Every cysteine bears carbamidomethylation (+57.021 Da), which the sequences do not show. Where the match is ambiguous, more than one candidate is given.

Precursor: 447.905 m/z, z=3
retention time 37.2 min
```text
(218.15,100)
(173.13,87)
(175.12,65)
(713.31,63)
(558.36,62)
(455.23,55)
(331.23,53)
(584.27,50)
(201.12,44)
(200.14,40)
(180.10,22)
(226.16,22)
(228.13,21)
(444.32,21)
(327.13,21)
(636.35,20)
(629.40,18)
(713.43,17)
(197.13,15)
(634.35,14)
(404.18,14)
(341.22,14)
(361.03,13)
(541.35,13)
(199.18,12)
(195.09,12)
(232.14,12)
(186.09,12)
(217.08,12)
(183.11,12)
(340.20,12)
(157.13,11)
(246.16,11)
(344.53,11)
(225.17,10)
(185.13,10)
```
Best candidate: KPNDEEANLIAK
Match probability: 0.99
Modifications: none; Molecular formula: C57H96N16O21; Calculated mass: 1340.6936 Da; Matched intensity: 61%; Cleavages seen: 9 of 11; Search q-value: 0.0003; Precursor neutral mass: 1340.693 Da
Fragment ions: 157.13: internal-IA-28, 185.13: internal-IA, 186.09: internal-AN, 200.14: y2-18, 201.12: y2-17, 218.15: y2, 226.16: b2, 228.13: internal-NL, 331.23: y3, 340.20: b3, 341.22: internal-NLI, 444.32: y4, 455.23: b4, 558.36: y5, 584.27: b5, 629.40: y6, 713.31: b6

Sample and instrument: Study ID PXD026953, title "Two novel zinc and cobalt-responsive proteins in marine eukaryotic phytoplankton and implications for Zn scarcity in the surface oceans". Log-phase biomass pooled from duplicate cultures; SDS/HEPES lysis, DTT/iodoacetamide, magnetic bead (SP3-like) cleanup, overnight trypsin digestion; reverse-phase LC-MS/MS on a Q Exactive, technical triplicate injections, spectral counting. Recorded for this sample: organism: Thalassiosira pseudonana; strain: CCMP1335; material: whole cells; treatment: cobalt added (no zinc); time: log phase; medium: EDTA-buffered trace metal seawater medium. Proteolysis: trypsin. Acquisition instrument: Q Exactive.